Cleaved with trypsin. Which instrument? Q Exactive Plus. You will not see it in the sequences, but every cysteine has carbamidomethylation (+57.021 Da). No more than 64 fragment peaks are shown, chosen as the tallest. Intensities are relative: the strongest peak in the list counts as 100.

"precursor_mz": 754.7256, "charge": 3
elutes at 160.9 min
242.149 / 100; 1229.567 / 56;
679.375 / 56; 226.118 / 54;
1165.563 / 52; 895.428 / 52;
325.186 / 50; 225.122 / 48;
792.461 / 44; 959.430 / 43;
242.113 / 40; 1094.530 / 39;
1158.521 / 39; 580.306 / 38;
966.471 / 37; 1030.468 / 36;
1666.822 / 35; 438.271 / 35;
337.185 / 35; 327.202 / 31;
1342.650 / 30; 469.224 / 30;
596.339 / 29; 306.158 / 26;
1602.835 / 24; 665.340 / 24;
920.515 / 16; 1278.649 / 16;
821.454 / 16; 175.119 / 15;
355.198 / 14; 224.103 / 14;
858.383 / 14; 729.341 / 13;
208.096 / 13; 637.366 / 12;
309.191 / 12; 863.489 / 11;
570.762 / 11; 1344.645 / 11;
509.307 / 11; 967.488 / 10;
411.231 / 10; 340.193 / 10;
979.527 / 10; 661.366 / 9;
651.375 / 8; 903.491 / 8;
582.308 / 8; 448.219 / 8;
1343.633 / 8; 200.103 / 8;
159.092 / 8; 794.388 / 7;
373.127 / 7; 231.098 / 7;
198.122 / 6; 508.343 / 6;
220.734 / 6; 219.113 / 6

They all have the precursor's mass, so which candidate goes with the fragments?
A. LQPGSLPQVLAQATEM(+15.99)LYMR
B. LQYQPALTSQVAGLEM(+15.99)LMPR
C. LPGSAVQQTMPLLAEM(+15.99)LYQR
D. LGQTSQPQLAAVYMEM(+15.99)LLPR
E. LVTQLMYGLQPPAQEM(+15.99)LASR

A, LQPGSLPQVLAQATEM(+15.99)LYMR. Matched b and y ions: 16 for A, 2 for B, 2 for C, 1 for D and 1 for E.

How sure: near certain
Fragment annotation: y1 175.12, y2 306.16, y3 469.22, y4 582.31, y5 729.34, y6 858.38, y7 959.43, y8 1030.47, y9 1158.52, y10 1229.57, y11 1342.65, y14 1666.82, b2 242.15, b6 596.34, b8 821.45, b9 920.52, y5-CH4SO 665.34, y6-CH4SO 794.39, y7-CH4SO 895.43, y8-CH4SO 966.47, y9-CH4SO 1094.53, y9-H2O 2+ 570.76, y10-CH4SO 1165.56, y11-CH4SO 1278.65, y14-CH4SO 1602.84, b2-NH3 225.12, b9-NH3 903.49, int(PGS-H2O) 224.10, int(PGS) 242.11, int(PQV) 325.19, int(PGSL) 355.20, int(LPQV) 438.27, int(PQVLA) 509.31, int(PGSLPQ) 580.31, int(PQVLAQ) 637.37